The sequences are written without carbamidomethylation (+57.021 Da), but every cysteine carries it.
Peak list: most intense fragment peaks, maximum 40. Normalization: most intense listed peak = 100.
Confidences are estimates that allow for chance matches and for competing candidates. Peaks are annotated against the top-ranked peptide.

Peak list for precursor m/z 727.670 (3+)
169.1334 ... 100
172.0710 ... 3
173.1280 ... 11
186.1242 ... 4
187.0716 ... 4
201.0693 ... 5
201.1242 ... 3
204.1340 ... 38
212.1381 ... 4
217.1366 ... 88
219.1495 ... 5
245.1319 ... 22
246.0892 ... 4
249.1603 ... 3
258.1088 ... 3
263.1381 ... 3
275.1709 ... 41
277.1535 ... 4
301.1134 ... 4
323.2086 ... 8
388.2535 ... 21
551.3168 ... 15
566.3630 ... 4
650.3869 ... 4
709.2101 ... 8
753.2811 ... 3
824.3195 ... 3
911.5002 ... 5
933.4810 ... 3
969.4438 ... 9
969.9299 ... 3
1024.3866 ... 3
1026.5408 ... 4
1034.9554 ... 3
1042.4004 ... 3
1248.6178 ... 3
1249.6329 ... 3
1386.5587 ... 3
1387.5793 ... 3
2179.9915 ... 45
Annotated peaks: [(204.13, "y2 +GK"), (275.17, "y3 +A"), (388.25, "y4 +I"), (551.32, "y5 +Y"), (650.39, "y6 +V"), (911.50, "y9 +GGF"), (245.13, "b2 +IM"), (753.28, "b7"), (824.32, "b8 +A"), (1042.40, "b10 +MS"), (186.12, "y2-H2O"), (1024.39, "b10-H2O"), (217.14, "a2"), (172.07, "int(NG)"), (173.13, "int(SL-CO)"), (187.07, "int(AD)"), (201.12, "int(SL)"), (246.09, "int(MN)"), (249.16, "int(YI-CO)"), (258.11, "int(ADA)"), (263.14, "int(VY)"), (277.15, "int(YI)")]
Top hit: IMNGEADAMSLDGGFVYIAGK with a sodium ion in place of a proton (+21.982 Da) (unlocalised)
Estimated confidence: 90%
Alternative assignments: none found
Source protein: Serotransferrin (TF, P02787)
Location: 400-420
Protein's organism: Homo sapiens

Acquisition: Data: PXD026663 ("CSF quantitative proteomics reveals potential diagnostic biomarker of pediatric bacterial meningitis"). Sample source (organism): Homo sapiens. Experimental condition: material: cerebrospinal fluid. Protease for the digest: trypsin. Mass spectrometer used: Q Exactive. The software merged each recognised isotope cluster into one peak at charge 1.